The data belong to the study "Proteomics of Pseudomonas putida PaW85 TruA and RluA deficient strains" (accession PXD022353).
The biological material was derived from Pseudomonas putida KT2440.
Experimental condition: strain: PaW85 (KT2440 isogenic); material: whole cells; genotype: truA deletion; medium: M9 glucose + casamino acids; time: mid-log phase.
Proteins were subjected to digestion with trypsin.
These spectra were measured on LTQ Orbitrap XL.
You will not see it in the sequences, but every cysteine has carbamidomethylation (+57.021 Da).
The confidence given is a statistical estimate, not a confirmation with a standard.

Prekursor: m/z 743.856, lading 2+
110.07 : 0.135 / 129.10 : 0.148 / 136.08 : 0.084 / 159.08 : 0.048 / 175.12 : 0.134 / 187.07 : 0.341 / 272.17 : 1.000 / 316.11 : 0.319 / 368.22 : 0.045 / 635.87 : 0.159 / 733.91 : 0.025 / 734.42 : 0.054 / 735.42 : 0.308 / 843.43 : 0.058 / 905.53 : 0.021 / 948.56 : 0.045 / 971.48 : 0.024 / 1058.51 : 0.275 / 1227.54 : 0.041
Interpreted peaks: 175.12 [y1]; 272.17 [y2]; 843.43 [y7]; 971.48 [y8]; 1058.51 [y9]; 187.07 [b2]; 316.11 [b3]; 159.08 [a2]
Candidate: GEEISQDLLDDPR
Confidence: secure, 99%
Other contenders: none
Elemental formula: C61H99N17O26; Share of listed intensity explained: 67%; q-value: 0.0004; Source protein: Ornithine carbamoyltransferase (argF, Q88NX4); Taxon: Pseudomonas putida; Neutral mass: 1485.697 Da